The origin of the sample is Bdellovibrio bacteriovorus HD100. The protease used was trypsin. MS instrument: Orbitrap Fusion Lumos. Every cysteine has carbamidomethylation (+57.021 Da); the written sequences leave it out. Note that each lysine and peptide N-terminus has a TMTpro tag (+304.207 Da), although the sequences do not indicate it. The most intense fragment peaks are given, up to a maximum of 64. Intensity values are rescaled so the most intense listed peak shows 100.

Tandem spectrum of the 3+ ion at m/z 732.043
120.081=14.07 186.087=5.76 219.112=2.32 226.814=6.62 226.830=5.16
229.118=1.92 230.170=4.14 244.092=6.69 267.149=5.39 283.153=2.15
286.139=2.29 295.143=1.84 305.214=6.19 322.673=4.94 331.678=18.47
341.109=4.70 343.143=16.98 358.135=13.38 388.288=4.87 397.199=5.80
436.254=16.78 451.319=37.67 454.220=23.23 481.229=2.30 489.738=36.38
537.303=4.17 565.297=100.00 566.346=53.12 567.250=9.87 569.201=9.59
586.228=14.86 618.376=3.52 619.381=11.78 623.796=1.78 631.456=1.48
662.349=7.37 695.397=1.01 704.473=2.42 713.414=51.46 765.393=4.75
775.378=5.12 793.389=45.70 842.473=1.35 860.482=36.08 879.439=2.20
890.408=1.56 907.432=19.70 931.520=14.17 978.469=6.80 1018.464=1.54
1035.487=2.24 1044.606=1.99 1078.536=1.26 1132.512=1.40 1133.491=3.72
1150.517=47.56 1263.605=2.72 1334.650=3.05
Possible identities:
1. MEPMNAGDLAFFDK | 50%
2. MEPMNAGDIAFFDK | 50%
Assigned peaks for the leading candidate: 565.297 -> b2, 566.346 -> y2, 713.414 -> y3, 1150.517 -> b8, 793.389 -> b4, 451.319 -> y1, 860.482 -> y4, 907.432 -> b5, 343.143 -> int. PMN, 436.254 -> b1, 586.228 -> int. PMNAGD, 931.520 -> y5, 120.081 -> imm. F, 358.135 -> int. NAGD, 662.349 -> b3, 978.469 -> b6, 244.092 -> int. AGD, 305.214 -> tag ion, 186.087 -> int. NA, 267.149 -> int. FF-CO, 775.378 -> b4-H2O, 765.393 -> a4, 537.303 -> a2, 1133.491 -> b8-NH3, 1334.650 -> b10, 1263.605 -> b9, 219.112 -> int. AF, 286.139 -> int. GDL, 1035.487 -> b7, 879.439 -> a5, 1044.606 -> y6, 229.118 -> int. DL, 295.143 -> int. FF, 890.408 -> b5-NH3, 1018.464 -> b7-NH3, 1132.512 -> b8-H2O, 842.473 -> y4-H2O, 695.397 -> y3-H2O